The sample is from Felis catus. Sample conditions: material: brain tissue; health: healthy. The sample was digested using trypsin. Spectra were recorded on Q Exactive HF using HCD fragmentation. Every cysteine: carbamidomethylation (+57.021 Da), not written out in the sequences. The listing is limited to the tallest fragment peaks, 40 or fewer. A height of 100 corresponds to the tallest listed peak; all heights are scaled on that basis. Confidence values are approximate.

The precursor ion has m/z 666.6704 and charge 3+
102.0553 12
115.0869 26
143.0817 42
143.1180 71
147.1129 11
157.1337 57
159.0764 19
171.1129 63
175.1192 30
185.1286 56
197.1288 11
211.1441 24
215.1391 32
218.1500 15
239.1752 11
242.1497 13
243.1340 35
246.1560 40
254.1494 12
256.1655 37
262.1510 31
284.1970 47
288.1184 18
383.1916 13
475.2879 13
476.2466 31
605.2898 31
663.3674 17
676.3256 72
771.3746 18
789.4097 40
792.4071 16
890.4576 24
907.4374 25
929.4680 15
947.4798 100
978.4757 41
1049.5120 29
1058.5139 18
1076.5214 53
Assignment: LASAELQGSELQGTVHDSR
Est. probability: 0.60
Alternatives: nothing close
Assignments: 102.0553 imm E; 157.1337 a(2); 175.1192 y(1); 185.1286 b(2); 254.1494 b(3)-H2O; 262.1510 y(2); 605.2898 y(17)(3+); 771.3746 y(7); 907.4374 y(17)(2+)
Probable co-eluting peptide: GILAADESTGSIAK, charge 2, m/z 666.86; its peaks: 147.1129 y(1); 171.1129 b(2); 218.1500 y(2); 284.1970 b(3); 475.2879 y(5); 663.3674 y(7); 792.4071 y(8); 978.4757 y(10); 1049.5120 y(11)